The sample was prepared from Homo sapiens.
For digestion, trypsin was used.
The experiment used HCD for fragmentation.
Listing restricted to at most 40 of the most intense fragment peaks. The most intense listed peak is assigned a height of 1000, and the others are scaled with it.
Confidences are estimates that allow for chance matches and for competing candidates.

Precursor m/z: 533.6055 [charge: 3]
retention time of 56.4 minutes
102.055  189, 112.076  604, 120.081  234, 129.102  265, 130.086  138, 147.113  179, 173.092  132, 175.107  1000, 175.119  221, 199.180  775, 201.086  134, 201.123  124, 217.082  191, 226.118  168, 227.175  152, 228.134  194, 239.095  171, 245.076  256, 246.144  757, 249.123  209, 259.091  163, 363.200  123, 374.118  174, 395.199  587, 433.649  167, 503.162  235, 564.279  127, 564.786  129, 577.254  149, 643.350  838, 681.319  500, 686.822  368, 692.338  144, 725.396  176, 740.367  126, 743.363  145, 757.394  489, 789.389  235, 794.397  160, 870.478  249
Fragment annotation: imm E 102.055, y(1) 175.119, a(2) 199.180, b(2) 227.175, int. DEE 374.118, int. DEEE 503.162, y(9) 2+ 564.786, y(5) 643.350, y(11) 2+ 686.822, y(6)-NH3 740.367, y(12) 2+ 743.363, y(6) 757.394, y(7) 870.478
Suggested sequence: IIDEEELNPENKR [99%]
Modified residues: none
Elemental formula: C67H111N19O26
Precursor error: -0.1 ppm
From protein: Potassium channel subfamily U member 1 (KCNU1, A8MYU2)
Location: 1003-1015
Species: Homo sapiens
Neutral mass: 1597.795 Da